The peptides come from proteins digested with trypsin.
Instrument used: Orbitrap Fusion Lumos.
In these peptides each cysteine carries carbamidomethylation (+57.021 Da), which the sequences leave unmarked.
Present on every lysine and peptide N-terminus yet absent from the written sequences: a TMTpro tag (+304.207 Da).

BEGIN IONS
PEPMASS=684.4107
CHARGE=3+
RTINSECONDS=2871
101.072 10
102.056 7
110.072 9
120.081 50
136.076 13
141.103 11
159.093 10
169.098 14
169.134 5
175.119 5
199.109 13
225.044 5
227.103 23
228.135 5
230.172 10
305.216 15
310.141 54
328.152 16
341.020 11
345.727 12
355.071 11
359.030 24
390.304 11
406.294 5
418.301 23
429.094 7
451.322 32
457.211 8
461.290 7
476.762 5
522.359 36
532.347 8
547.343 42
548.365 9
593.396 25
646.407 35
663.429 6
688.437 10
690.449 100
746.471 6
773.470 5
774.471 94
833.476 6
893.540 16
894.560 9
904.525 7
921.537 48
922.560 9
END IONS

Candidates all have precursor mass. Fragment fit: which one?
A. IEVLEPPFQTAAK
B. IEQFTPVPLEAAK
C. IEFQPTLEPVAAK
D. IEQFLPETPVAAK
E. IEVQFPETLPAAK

E = IEVQFPETLPAAK.

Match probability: 99%
Annotated peaks: {"101.072": "Q immonium", "102.056": "E immonium", "120.081": "F immonium", "141.103": "int. PA-CO", "169.098": "int. PA", "199.109": "int. PE-CO", "227.103": "int. PE", "228.135": "int. VQ", "305.216": "intact tag", "310.141": "int. PET-H2O", "328.152": "int. PET", "345.727": "y4 2+", "390.304": "a1", "418.301": "b1", "451.322": "y1", "522.359": "y2", "547.343": "b2", "593.396": "y3", "646.407": "b3", "690.449": "y4", "746.471": "a4", "774.471": "b4", "893.540": "a5", "921.537": "b5"}